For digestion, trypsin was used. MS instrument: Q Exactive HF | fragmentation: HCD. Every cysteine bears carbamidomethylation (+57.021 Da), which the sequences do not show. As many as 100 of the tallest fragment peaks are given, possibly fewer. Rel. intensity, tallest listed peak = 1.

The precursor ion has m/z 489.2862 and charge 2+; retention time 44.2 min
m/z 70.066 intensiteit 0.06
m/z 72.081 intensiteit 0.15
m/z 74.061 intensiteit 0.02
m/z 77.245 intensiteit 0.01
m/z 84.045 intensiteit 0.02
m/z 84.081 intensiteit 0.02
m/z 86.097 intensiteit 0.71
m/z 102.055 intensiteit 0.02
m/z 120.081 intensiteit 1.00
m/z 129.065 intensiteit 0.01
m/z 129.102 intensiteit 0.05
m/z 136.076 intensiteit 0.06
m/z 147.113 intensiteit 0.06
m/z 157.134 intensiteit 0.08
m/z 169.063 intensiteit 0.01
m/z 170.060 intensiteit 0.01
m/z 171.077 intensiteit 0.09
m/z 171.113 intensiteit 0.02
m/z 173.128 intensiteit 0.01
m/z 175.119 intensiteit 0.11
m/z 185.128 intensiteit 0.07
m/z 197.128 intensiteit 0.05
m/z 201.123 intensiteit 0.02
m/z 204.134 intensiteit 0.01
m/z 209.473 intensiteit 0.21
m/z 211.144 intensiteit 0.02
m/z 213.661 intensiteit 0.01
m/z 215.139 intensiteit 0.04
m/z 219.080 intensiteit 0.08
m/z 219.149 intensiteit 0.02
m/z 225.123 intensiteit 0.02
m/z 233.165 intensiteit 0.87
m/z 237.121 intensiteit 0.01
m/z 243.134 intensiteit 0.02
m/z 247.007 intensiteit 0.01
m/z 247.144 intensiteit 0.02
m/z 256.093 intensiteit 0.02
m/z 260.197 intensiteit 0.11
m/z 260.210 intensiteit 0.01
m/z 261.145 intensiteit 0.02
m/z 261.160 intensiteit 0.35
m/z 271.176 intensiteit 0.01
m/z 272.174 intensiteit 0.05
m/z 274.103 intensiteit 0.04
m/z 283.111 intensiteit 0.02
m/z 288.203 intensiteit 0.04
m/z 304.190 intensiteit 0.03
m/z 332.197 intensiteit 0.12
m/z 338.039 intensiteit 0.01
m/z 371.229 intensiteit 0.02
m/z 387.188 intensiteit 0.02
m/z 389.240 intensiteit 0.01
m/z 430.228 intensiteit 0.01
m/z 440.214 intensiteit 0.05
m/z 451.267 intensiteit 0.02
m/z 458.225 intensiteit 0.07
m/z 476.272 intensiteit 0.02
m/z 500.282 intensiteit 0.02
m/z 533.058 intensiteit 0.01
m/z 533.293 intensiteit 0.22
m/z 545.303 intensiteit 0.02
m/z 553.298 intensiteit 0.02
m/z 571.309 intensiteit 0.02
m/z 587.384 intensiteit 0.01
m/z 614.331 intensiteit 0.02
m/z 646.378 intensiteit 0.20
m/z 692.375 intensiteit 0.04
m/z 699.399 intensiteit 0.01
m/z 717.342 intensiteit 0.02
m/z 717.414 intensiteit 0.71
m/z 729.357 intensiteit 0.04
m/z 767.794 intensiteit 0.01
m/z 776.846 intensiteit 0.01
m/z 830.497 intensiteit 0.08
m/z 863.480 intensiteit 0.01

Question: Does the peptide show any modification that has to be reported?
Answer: The answer is no.

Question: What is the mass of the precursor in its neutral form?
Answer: Neutral mass = 2 × (m/z − 1.00728) = 976.558 Da.

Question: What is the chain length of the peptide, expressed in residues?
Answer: Its length is 9 residues.

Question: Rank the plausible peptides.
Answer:
1. FLALGSELK (99%)

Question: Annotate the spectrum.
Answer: 147.113 -> y(1)+; 260.197 -> y(2)+; 389.240 -> y(3)+; 476.272 -> y(4)+; 533.293 -> y(5)+; 646.378 -> y(6)+; 717.414 -> y(7)+; 830.497 -> y(8)+; 261.160 -> b(2)+; 332.197 -> b(3)+; 129.102 -> y(1)-H2O+; 371.229 -> y(3)-H2O+; 699.399 -> y(7)-H2O+; 233.165 -> a(2)+; 157.134 -> int(LA-CO); 171.113 -> int(LG); 185.128 -> int(LA); 215.139 -> int(EL-CO); 225.123 -> int(EL-H2O); 243.134 -> int(EL); 256.093 -> int(GSE-H2O); 274.103 -> int(GSE); 387.188 -> int(LGSE); 84.045 -> E-H2O immonium; 84.081 -> K-NH3 immonium; 86.097 -> L/I immonium; 102.055 -> E immonium; 120.081 -> F immonium

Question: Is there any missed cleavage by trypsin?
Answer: The peptide contains none.

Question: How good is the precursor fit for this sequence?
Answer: The calculated m/z equals 489.2869; accordingly, the error equals -1.5 ppm.

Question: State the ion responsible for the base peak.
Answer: It is F immonium at m/z 120.081: the immonium ion of phenylalanine.